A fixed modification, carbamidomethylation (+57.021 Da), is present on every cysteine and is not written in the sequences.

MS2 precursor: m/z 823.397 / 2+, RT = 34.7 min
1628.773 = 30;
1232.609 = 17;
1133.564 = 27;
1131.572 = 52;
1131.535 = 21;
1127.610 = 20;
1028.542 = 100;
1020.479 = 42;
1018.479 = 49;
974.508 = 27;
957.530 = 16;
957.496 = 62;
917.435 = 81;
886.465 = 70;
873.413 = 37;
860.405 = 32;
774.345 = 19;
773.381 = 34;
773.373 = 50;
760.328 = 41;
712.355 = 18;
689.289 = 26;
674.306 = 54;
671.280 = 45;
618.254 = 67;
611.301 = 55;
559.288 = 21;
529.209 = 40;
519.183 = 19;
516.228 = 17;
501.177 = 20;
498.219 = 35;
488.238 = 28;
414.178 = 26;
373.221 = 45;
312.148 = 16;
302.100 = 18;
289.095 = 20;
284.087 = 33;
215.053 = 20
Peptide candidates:
- ACGETVAAIVDADPTR - high, 99%
Elemental formula: C67H112N20O26S | Theoretical neutral mass: 1644.7777 Da | Share of listed intensity explained: 49% | Backbone bonds with an ion: 10 of 15 | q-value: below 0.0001 | Neutral mass: 1644.779 Da
Peak identities: b_3 (289.095), y_3 (373.221), y_4 (488.238), b_5-H2O (501.177), b_5 (519.183), y_5 (559.288), b_6 (618.254), b_7-H2O (671.280), y_6 (674.306), b_7 (689.289), b_8 (760.328), y_7 (773.381), b_9 (873.413), y_8 (886.465), y_9 (957.496), y_10 (1028.542), y_11 (1127.610)
Probable co-eluting peptide: EGDITLTGADDIAEAR [z=2] - b_3 (302.100), b_5 (516.228), y_8 (860.405), y_9 (917.435), y_10 (1018.479), y_12 (1232.609)

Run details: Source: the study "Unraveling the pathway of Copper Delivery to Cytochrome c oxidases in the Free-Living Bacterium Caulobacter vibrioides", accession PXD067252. Sample organism: Caulobacter vibrioides NA1000. Experimental condition: strain: NA1000; material: whole cells. Proteins were cut into peptides with trypsin. The experiment used timsTOF Pro as its mass spectrometer.